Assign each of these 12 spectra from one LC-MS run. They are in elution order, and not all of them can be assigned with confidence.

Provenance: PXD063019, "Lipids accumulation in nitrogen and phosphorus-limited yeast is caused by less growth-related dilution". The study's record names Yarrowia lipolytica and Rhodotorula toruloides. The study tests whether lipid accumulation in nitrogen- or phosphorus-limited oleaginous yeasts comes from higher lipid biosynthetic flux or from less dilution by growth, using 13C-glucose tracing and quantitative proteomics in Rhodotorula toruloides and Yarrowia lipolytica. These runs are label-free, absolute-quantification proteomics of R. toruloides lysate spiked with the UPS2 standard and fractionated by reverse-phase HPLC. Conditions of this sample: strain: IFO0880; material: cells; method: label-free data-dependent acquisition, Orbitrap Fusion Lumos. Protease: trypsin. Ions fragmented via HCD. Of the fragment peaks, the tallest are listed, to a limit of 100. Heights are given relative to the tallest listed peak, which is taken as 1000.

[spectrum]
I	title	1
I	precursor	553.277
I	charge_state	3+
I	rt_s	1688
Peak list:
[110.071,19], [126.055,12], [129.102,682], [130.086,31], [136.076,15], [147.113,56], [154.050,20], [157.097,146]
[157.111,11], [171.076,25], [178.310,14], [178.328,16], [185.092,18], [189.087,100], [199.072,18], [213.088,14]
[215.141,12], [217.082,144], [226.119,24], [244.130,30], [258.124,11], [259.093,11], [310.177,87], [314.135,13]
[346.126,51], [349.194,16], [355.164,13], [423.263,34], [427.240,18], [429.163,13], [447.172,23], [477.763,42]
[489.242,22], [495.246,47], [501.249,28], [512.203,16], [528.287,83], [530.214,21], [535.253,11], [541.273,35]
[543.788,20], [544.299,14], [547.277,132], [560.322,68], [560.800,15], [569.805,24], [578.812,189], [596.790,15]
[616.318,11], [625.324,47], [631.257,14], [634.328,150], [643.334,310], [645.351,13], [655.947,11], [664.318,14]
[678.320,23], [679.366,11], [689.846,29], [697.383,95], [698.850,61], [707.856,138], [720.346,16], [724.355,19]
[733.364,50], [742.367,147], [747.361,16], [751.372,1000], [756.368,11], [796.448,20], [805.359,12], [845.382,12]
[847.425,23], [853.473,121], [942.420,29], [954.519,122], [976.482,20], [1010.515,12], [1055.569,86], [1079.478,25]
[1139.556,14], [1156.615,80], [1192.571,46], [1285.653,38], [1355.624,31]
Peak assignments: nothing assigned
Likeliest peptide: no peptide assigned

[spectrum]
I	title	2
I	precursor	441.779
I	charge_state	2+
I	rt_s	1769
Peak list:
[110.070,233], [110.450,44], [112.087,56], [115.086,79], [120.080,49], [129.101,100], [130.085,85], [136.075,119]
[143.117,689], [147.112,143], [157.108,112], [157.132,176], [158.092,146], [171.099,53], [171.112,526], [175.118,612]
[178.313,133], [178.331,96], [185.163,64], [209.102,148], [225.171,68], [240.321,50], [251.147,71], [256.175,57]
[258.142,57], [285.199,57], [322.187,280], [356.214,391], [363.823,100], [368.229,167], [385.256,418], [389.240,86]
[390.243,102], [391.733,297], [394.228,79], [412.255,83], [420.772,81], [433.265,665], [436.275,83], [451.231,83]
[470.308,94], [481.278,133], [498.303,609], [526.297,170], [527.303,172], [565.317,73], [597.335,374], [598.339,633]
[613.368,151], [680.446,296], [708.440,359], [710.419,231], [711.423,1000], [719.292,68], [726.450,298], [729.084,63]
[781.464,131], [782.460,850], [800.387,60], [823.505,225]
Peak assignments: y1 +R at 175.12, y3 +PL at 385.26, y5 +VE at 613.37, y6 +L at 726.45, b4 at 498.30, b6 +PL at 708.44, y1-H2O at 157.11, y1-NH3 at 158.09, y3-NH3 at 368.23, b4-NH3 at 481.28, a4 at 470.31, a6 at 680.45, p-NH3^2+ at 433.27, imm R-NH3 at 112.09
Likeliest peptide: RLVEPLR - 0.55 / something else - 0.45

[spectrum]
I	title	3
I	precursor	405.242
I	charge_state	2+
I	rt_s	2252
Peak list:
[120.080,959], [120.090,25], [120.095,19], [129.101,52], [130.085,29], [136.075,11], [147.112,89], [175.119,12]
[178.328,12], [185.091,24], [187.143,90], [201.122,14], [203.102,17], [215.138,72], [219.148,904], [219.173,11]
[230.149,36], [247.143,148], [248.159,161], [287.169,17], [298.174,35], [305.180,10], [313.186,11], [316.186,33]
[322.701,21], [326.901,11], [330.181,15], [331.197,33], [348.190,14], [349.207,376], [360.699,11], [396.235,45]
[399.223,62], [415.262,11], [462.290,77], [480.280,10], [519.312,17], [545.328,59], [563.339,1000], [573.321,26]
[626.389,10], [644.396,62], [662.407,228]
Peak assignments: y1 +K at 147.11, y2 +T at 248.16, y5^2+ +TVF at 298.17, b2 +IT at 215.14, b3 +T at 316.19, y1-H2O at 129.10, y1-NH3 at 130.09, y2-H2O at 230.15, a2 at 187.14, p-H2O^2+ at 396.24, internal-TVF-H2O at 330.18, internal-TVF at 348.19, imm F at 120.08
Likeliest peptide: ITTVFTK - 0.50 / something else - 0.50

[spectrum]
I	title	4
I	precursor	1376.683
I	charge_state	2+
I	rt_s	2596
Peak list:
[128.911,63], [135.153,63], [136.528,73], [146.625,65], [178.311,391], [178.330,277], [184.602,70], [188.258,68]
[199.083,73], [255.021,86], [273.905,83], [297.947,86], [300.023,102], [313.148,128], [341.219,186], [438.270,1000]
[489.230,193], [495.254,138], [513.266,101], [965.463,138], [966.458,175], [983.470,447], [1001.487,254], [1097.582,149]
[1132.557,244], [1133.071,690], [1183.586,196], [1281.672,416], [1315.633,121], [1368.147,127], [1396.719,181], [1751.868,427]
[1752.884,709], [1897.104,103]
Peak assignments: y3 +PPK at 341.22, y4 +P at 438.27, y11 at 1097.58, y13 +PS at 1281.67, y18 at 1751.87, y23^2+ at 1132.56, b5 at 489.23, b10 at 1001.49, b10-H2O at 983.47, internal-TPN at 313.15, internal-PNTSL at 513.27, y18 isotope at 1752.88
Likeliest peptide: SATQTPNTSLPSTANPSPTTSTATPPPK - 0.60 / something else - 0.40

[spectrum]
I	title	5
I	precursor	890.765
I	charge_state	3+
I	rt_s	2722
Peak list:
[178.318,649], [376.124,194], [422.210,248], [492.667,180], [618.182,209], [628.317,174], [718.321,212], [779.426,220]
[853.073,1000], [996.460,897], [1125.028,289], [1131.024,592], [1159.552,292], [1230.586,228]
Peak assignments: y4 at 422.21, y20^2+ at 996.46, y23^2+ +PAT at 1131.02, y24^2+ +G at 1159.55, y26^2+ +AA at 1230.59, y27^3+ +P at 853.07, b24^2+ at 1125.03
Likeliest peptide: IPAAGPATPTSAPAYAEAGRGPEDGMSK - 0.60 / something else - 0.40

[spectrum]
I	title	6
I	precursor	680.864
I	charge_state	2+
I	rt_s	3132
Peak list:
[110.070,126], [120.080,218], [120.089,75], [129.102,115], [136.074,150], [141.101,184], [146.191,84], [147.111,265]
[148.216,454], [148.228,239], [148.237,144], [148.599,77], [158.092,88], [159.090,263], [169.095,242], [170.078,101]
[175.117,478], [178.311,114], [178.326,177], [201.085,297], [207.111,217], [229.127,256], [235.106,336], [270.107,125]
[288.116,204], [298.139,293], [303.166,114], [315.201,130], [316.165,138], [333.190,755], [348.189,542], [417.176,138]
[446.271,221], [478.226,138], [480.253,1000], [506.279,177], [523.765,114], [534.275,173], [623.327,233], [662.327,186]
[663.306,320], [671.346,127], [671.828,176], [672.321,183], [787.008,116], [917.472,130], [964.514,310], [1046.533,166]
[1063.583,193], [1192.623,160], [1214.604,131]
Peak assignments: nothing assigned
Likeliest peptide: none found

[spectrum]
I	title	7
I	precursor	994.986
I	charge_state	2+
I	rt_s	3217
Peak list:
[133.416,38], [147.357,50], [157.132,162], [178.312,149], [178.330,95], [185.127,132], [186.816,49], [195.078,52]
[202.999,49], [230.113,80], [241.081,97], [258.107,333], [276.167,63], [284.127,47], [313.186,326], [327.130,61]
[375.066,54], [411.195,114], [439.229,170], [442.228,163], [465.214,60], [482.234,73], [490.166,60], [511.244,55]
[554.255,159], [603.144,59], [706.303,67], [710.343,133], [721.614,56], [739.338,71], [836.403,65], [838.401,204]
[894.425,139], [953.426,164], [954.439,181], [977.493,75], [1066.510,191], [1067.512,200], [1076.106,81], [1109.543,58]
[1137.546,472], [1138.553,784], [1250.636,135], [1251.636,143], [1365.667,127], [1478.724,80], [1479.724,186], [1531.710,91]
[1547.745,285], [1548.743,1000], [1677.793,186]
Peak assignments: nothing assigned
Likeliest peptide: unidentified

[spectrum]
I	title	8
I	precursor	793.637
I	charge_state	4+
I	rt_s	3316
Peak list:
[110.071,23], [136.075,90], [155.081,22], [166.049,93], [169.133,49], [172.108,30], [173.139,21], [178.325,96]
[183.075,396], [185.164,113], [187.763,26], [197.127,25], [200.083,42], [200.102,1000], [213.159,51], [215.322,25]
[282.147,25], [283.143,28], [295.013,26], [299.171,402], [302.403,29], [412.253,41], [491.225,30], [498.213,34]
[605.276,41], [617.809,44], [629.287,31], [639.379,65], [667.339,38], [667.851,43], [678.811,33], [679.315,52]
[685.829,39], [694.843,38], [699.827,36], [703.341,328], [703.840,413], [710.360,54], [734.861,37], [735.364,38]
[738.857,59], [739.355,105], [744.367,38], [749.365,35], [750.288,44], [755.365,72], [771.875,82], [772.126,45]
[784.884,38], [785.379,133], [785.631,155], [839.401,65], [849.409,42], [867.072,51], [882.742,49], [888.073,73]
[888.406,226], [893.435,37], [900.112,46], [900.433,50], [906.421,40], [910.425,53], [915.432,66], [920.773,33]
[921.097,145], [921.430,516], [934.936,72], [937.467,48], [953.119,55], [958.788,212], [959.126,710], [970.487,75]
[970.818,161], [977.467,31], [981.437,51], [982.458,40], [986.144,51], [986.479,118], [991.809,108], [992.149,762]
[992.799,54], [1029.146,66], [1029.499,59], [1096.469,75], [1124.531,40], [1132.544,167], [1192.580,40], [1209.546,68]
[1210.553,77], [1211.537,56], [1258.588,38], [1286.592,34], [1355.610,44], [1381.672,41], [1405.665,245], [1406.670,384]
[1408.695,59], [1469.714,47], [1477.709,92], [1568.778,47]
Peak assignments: nothing assigned
Likeliest peptide: unassigned

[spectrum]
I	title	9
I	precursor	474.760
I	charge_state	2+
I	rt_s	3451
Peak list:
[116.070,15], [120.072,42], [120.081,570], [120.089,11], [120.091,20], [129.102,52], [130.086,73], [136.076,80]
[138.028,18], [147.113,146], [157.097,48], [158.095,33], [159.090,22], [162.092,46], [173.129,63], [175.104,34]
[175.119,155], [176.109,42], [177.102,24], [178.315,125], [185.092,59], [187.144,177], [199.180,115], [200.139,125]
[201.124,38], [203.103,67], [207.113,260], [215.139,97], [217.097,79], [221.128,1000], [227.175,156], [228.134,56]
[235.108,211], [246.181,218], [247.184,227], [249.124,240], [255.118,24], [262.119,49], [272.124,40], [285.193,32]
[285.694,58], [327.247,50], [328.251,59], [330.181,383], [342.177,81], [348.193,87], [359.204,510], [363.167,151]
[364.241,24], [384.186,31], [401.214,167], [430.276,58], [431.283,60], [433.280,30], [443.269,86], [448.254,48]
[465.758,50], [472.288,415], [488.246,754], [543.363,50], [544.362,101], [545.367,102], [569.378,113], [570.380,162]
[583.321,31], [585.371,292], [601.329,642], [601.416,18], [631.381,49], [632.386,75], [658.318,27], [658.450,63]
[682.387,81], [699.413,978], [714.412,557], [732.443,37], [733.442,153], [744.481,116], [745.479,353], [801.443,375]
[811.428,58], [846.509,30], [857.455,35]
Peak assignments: y1 +R at 175.12, y3 +PE at 401.21, y4 +S at 488.25, y5 +L at 601.33, y6 +L at 714.41, y7 +S at 801.44, b2 +FS at 235.11, b3 +L at 348.19, y1-NH3 at 158.10, y3-NH3 at 384.19, y5-H2O at 583.32, b2-H2O at 217.10, b3-H2O at 330.18, b4-H2O at 443.27, a2 at 207.11, p-H2O^2+ at 465.76, imm F at 120.08
Likeliest peptide: FSLLSPER - 0.95

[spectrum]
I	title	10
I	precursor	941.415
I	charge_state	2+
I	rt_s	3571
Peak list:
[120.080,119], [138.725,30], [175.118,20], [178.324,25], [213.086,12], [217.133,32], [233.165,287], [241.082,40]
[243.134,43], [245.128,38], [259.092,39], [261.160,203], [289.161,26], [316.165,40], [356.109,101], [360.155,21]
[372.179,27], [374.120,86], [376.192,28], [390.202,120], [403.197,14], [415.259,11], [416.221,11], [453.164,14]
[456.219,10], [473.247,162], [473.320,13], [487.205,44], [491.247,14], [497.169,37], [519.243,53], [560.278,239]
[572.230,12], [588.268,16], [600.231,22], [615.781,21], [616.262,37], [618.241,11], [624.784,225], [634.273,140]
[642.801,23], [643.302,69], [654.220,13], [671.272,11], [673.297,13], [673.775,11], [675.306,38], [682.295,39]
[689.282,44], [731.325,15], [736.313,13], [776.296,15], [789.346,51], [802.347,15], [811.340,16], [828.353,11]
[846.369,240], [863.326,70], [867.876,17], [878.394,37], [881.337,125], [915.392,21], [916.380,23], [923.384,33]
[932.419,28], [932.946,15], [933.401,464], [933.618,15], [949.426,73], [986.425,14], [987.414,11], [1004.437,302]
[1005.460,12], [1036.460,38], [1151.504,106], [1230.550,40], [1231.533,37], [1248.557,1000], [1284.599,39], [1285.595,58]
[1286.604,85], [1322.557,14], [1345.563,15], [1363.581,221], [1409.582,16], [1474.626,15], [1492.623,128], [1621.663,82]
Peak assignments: y1 +R at 175.12, y3 +GG at 289.16, y4 +S at 376.19, y5 +P at 473.25, y6 +S at 560.28, y7 +D at 675.31, y8 +N at 789.35, y9 +G at 846.37, y10 +S at 933.40, y11 +A at 1004.44, y12 +F at 1151.50, y13 +P at 1248.56, y13^2+ at 624.78, y14 +D at 1363.58, y14^2+ at 682.30, y15 +E at 1492.62, y16 +E at 1621.66, y16^2+ at 811.34, y17^2+ +L at 867.88, b2 +FL at 261.16, b3 +E at 390.20, b4 +E at 519.24, b5 +D at 634.27, b6 +P at 731.33, b7 +F at 878.39, b8 +A at 949.43, b9 +S at 1036.46, b12 +GND at 1322.56, b13 +S at 1409.58, y5-NH3 at 456.22, y9-H2O at 828.35, y10-H2O at 915.39, y10-NH3 at 916.38, y11-H2O at 986.43, y11-NH3 at 987.41, y13-H2O at 1230.55, y13-NH3 at 1231.53, y13-H2O^2+ at 615.78, y14-H2O at 1345.56, y14-H2O^2+ at 673.30, y14-NH3^2+ at 673.78, y15-H2O at 1474.63, b5-H2O at 616.26, a2 at 233.17, a4 at 491.25, p-H2O^2+ at 932.42, internal-DP at 213.09, internal-PF-CO at 217.13, internal-EE-H2O at 241.08, internal-LE at 243.13, internal-PF at 245.13, internal-EE at 259.09, internal-PFA at 316.17, internal-EED-H2O at 356.11, internal-DPF at 360.16, internal-EED at 374.12, internal-PFAS at 403.20, internal-LEED at 487.21, imm F at 120.08
Likeliest peptide: FLEEDPFASGNDSPSGGR - 0.90 / FLEEDPFASGNDSPGSGR - 0.10
More than one peptide fits the precursor and some of the fragments.

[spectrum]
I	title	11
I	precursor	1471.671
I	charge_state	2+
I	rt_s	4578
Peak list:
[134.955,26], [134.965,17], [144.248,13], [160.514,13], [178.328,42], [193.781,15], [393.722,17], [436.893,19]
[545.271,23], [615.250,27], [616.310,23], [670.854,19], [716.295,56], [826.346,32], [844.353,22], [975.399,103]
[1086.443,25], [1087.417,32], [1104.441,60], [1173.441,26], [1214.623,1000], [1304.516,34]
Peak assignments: nothing assigned
Likeliest peptide: unassigned

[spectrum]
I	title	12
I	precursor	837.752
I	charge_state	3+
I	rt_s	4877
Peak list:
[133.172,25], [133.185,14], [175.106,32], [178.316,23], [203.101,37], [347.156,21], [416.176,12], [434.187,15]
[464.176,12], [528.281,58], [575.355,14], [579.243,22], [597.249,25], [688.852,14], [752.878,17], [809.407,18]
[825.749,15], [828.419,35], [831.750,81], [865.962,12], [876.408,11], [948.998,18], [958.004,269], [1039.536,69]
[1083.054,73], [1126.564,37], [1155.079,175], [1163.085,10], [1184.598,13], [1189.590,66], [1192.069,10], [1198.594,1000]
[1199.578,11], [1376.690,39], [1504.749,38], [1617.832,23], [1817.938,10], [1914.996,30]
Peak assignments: nothing assigned
Likeliest peptide: unassigned